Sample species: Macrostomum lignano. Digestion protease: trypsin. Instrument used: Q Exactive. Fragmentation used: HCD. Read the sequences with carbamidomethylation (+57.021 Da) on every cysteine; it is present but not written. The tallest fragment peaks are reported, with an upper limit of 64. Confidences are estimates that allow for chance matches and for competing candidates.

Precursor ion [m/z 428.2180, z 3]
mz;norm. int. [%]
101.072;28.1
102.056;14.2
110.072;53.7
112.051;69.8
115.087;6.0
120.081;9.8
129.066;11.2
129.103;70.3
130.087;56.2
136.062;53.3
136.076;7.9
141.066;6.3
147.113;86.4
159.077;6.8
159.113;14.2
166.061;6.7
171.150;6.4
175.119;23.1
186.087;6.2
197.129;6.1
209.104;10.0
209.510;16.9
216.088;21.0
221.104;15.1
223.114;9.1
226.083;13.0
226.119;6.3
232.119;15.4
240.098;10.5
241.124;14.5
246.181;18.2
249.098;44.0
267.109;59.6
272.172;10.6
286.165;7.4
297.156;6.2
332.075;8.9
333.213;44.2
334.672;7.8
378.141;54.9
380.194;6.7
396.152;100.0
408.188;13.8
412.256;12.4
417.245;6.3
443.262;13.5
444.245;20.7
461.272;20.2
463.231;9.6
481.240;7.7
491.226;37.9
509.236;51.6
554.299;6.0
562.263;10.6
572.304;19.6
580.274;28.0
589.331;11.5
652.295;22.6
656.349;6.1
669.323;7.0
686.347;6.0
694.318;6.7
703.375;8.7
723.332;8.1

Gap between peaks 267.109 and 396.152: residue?
Between the peaks lies a gap of 129.043, matching glutamate (E), for which the residue mass is 129.043.

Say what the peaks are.
396.152 (b3) | 147.113 (y1) | 129.103 (y1-18) | 267.109 (b2) | 130.087 (y1-17) | 378.141 (b3-18) | 110.072 (immonium H) | 509.236 (b4) | 333.213 (y3) | 249.098 (b2-18) | 491.226 (b4-18) | 101.072 (immonium Q) | 580.274 (b5) | 461.272 (y4) | 572.304 (y5-17) | 246.181 (y2) | 102.056 (a1) | 443.262 (y4-18) | 589.331 (y5) | 562.263 (b5-18) | 703.375 (y6) | 481.240 (a4) | 286.165 (y5-18^2) | 694.318 (b6) | 380.194 (int HEL) | 186.087 (int AN) | 686.347 (y6-17)

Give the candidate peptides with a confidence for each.
EHELANQQSVK
How sure: 99%
Not ruled out: none close

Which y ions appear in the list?
y1, y2, y3, y4, y5 and y6.

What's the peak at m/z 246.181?
Ion: y2. m/z: 246.181. Corresponds to the last 2 residues (VK), charge 1+.